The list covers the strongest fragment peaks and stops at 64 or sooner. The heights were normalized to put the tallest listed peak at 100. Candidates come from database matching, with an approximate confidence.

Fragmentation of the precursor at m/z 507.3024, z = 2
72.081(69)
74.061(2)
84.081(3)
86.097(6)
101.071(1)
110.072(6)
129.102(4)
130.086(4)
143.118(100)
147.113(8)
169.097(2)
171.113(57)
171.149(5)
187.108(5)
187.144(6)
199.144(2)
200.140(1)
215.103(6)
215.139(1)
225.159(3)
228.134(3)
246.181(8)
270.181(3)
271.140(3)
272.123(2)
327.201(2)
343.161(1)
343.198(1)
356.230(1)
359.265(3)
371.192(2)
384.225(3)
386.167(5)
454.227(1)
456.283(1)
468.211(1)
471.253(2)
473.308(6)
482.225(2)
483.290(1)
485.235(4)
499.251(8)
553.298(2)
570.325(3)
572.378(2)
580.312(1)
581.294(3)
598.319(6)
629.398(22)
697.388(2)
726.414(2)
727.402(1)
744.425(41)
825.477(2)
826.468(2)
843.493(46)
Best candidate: AVVDGVNIVK (firm)
Formula: C45H80N12O14 | Monoisotopic mass: 1012.5917 Da | Mass error: -1.4 ppm | Matched intensity: 87% | Bond coverage: 8 of 9 | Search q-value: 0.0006 | Protein match: Large ribosomal subunit protein uL24 (rplX, A0A3G8M8T9) | Residues: 35-44 | Precursor neutral mass: 1012.590 Da
Ions assigned:
- imm. V, 72.081
- imm. K-NH3, 84.081
- imm. L/I, 86.097
- y1-H2O, 129.102
- y1-NH3, 130.086
- a2, 143.118
- y1, 147.113
- b2, 171.113
- int VV-CO, 171.149
- int VD-CO, 187.108
- int VV, 199.144
- int NI-CO, 200.140
- int VD, 215.103
- int NI, 228.134
- y2, 246.181
- b3, 270.181
- int GVN, 271.140
- int VDG, 272.123
- int VNI, 327.201
- y3, 359.265
- int VVDG, 371.192
- int GVNI, 384.225
- int DGVN, 386.167
- y4-NH3, 456.283
- y4, 473.308
- y5, 572.378
- y6, 629.398
- y7-H2O, 726.414
- y7-NH3, 727.402
- y7, 744.425
- y8-H2O, 825.477
- y8-NH3, 826.468
- y8, 843.493

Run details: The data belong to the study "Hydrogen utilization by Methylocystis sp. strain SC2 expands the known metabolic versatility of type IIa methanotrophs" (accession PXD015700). Biological source: Methylocystis hydrogenophila. Experimental condition: strain: SC2; material: cells. Cleavage enzyme: trypsin. Analysis was carried out on Q Exactive.